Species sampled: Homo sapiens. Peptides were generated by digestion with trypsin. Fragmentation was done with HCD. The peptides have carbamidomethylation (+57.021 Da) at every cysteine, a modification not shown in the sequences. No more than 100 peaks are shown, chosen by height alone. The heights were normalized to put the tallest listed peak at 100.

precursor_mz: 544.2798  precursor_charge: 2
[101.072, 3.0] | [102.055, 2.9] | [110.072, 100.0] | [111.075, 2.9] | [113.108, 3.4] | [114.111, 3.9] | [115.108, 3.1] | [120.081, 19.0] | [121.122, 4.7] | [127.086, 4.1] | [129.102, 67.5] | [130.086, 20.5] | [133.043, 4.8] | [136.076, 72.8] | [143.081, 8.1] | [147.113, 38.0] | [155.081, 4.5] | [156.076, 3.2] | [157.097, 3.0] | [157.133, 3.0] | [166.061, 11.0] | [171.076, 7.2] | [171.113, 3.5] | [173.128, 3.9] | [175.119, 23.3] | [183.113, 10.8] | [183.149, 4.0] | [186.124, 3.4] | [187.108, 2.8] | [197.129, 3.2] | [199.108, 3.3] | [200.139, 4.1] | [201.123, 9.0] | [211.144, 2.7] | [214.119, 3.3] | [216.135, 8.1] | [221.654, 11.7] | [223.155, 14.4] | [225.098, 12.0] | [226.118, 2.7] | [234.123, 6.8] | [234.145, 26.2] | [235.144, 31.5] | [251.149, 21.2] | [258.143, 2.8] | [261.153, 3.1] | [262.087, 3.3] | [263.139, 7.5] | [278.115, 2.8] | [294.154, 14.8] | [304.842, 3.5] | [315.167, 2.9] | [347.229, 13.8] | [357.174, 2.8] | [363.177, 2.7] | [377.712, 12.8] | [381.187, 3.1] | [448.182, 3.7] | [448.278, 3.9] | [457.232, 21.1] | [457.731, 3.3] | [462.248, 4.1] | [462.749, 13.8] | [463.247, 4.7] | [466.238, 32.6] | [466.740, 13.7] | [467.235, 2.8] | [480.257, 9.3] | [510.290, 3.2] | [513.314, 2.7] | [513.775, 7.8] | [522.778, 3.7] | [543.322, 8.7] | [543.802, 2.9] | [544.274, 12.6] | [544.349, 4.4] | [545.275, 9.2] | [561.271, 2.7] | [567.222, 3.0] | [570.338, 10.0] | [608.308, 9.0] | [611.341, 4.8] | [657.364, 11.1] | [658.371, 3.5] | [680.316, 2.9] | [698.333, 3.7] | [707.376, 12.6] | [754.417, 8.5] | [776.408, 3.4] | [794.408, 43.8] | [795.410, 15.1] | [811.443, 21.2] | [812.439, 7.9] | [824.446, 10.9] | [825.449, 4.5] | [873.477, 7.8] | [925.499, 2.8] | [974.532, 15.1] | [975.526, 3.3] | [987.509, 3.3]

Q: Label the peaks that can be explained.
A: imm H at 110.07, imm H M+1 at 111.08, a1 at 129.10, y1-NH3 at 130.09, imm C(cam) at 133.04, y1 at 147.11, b1 at 157.10, LS-CO internal at 173.13, LS-H2O internal at 183.11, SV internal at 187.11, LS internal at 201.12, y2-H2O at 216.14, HS internal at 225.10, y2 at 234.15, CT internal at 262.09, b2 at 294.15, y3 at 347.23, b3-H2O at 363.18, b3 at 381.19, y4 at 448.28, y8-H2O^2+ at 457.23, y8-H2O^2+ M+1 at 457.73, b4-H2O at 462.25, y8^2+ at 466.24, y8^2+ M+1 at 466.74, b4 at 480.26, y5 at 608.31, y6 at 707.38, y7 at 794.41, y7 M+1 at 795.41

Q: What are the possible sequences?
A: [+43.0058]-LHSVCTLSK, confident

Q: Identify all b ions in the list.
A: b1, b2, b3 and b4.